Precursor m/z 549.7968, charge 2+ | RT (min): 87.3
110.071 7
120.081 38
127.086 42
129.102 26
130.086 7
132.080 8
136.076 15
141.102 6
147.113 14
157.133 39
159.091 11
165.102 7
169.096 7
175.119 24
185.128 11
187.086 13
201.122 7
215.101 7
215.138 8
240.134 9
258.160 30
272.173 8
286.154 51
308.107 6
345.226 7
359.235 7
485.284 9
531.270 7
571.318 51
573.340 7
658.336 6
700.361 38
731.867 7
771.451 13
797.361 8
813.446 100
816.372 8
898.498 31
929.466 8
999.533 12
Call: VWLEPDAIR
Confidence in the match: 0.90
Mods: none
Chemical formula: C51H79N13O14
Monoisotopic mass: 1097.5869 Da
Mass error: -7.2 ppm
Matched intensity: 49%
Neutral mass: 1097.579 Da
Stretches of unproven order: V1-W2, P5-I8
Interpreted peaks:
157.133 → internal-AI-CO
159.091 → imm(W)
175.119 → y1
185.128 → internal-AI
258.160 → a2
286.154 → b2
571.318 → y5
700.361 → y6
813.446 → y7

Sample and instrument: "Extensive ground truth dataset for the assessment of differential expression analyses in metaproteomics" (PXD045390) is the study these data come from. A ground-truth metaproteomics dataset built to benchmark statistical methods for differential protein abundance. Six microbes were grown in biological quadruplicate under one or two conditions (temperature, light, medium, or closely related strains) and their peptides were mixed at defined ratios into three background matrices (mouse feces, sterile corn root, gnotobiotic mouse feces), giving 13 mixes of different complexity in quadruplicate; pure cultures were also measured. Proteins were proteolysed with trypsin. How were the spectra acquired? On Orbitrap Exploris 480, using HCD.